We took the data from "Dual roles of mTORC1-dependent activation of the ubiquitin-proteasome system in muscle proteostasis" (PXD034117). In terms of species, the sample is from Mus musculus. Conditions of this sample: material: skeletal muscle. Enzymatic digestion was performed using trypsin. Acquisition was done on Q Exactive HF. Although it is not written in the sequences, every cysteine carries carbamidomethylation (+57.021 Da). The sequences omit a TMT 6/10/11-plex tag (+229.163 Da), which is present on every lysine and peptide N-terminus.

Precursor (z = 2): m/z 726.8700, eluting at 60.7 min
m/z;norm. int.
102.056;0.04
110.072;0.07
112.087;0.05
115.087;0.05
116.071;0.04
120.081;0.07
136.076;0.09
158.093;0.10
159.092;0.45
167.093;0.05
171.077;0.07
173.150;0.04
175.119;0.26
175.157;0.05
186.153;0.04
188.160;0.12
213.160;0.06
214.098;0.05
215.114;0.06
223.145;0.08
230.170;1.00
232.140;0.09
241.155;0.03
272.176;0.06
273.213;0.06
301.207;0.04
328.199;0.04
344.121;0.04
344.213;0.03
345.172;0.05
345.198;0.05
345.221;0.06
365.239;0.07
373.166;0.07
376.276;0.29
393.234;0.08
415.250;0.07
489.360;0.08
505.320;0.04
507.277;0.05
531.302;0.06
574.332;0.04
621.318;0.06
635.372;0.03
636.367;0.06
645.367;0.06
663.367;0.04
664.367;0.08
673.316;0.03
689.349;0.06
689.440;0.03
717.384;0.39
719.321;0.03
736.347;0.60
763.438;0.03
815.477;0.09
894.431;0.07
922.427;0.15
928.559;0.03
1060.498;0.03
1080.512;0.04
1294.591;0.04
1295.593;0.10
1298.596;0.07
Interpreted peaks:
175.119 → y1 +R
232.140 → y2 +G
345.221 → y3 +I
531.302 → y4 +W
717.384 → y5 +W
1060.498 → y8 +NND
393.234 → b1 +Y
507.277 → b2 +N
621.318 → b3 +N
736.347 → b4 +D
922.427 → b5 +W
158.093 → y1-17
215.114 → y2-17
328.199 → y3-17
719.321 → b4-17
365.239 → a1
894.431 → a5
344.121 → int NND
345.172 → int WW-28
373.166 → int WW
112.087 → R-17 immonium
136.076 → Y immonium
159.092 → W immonium
230.170 → whole tag
Leading candidate: YNNDWWIGR (confidence 99%)
PTMs: only the fixed ones
Elemental formula: C65[13C]4H94N17[15N]O17
Cleavages seen: 8 of 8
Measured neutral mass: 1451.725 Da
Order taken from the database: none